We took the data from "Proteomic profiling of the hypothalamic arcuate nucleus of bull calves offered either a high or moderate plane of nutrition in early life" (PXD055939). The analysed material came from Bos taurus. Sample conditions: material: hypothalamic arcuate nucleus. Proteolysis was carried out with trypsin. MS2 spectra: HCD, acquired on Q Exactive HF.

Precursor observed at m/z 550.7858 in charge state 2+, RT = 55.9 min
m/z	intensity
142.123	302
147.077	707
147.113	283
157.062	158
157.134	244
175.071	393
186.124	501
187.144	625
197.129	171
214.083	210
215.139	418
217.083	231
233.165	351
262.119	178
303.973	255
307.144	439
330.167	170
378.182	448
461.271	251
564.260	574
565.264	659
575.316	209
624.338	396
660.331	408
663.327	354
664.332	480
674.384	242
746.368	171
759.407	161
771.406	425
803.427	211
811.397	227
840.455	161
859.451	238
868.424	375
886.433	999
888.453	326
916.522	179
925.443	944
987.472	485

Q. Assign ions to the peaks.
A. 147.113 = y(1), 461.271 = y(4), 624.338 = y(5), 771.406 = y(6), 886.433 = y(7), 987.472 = y(8), 215.139 = b(2), 330.167 = b(3), 868.424 = y(7)-H2O, 197.129 = b(2)-H2O, 187.144 = a(2)

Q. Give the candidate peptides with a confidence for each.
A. LTDFYSNIK (prob. 0.99)

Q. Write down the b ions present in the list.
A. b2 and b3.

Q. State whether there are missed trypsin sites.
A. No.

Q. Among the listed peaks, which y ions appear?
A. y1, y4, y5, y6, y7 and y8.